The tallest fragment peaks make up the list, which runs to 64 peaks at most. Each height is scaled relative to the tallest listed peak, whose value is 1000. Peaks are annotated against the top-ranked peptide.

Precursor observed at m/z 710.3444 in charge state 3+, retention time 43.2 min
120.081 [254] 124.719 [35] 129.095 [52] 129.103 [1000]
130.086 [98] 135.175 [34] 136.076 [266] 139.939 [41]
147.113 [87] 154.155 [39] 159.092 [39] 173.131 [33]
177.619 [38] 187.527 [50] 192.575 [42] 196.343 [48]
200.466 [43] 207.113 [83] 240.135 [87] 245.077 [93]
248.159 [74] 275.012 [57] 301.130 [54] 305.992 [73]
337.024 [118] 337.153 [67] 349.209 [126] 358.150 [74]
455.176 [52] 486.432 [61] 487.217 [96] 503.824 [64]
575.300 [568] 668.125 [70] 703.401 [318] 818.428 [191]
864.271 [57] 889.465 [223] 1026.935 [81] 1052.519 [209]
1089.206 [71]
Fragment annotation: y1 147.113 | y2 248.159 | y3 349.209 | y5 575.300 | y6 703.401 | y7 818.428 | y8 889.465 | y9 1052.519 | b2 245.077 | b4 487.217 | b5^2 337.153 | y1-H2O 129.103 | y1-NH3 130.086 | int(NW) 301.130 | int(NWG) 358.150 | imm F 120.081 | imm Y 136.076 | imm W 159.092
Best candidate: DEKNWGLSFYADKPETTK (confidence 99%)
PTMs: none
Calculated monoisotopic mass: 2128.0113 Da
Explained intensity: 74%
Cleavages seen: 11 of 17
Protein: Alpha-1-acid glycoprotein 2 (ORM2, P19652)
Neutral mass: 2128.011 Da

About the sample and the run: This sample is of Homo sapiens origin. Ions fragmented via HCD.